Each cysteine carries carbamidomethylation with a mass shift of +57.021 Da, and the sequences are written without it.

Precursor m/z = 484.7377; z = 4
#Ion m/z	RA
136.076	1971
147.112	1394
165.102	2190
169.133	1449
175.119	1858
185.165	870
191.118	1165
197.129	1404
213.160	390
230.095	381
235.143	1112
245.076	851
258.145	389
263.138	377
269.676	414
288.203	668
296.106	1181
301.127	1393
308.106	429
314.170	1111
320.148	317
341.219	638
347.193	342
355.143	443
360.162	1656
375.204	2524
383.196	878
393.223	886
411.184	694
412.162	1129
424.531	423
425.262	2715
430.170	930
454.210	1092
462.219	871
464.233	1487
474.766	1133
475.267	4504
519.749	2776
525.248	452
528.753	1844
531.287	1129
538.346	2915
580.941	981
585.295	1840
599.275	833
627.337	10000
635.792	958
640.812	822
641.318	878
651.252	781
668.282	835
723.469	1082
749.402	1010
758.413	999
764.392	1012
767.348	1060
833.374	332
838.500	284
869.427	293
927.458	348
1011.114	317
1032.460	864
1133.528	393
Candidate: VPPCANQLEYHPHFAR [near certain]
Molecular formula: C87H126N26O23S
Precursor error: +0.4 ppm
Source protein: NADP-dependent oxidoreductase domain-containing protein (CELE_F53F1.2, P91997)
Location: 176-191
Fragment assignments: 136.076 [Imm-Y] | 169.133 [a2+] | 175.119 [y1+] | 197.129 [b2+] | 314.170 [y5++] | 355.143 [internal PPC] | 393.223 [y3+] | 412.162 [internal EYH-H2O] | 430.170 [internal EYH] | 454.210 [b4+] | 464.233 [y7++] | 519.749 [y8-H2O++] | 525.248 [b5+] | 528.753 [y8++] | 585.295 [y9++] | 627.337 [y5+] | 640.812 [y10-NH3++] | 641.318 [y10-NH3++ M+1] | 668.282 [internal PPCANQ] | 764.392 [y6+] | 767.348 [b7+] | 927.458 [y7+]

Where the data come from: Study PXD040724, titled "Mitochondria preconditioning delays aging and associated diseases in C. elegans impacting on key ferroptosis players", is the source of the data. The sample is from Caenorhabditis elegans. Sample details: material: whole worms; extract: tryptic digest of worm lysate. The peptides come from proteins digested with trypsin. Instrument of acquisition: Q Exactive.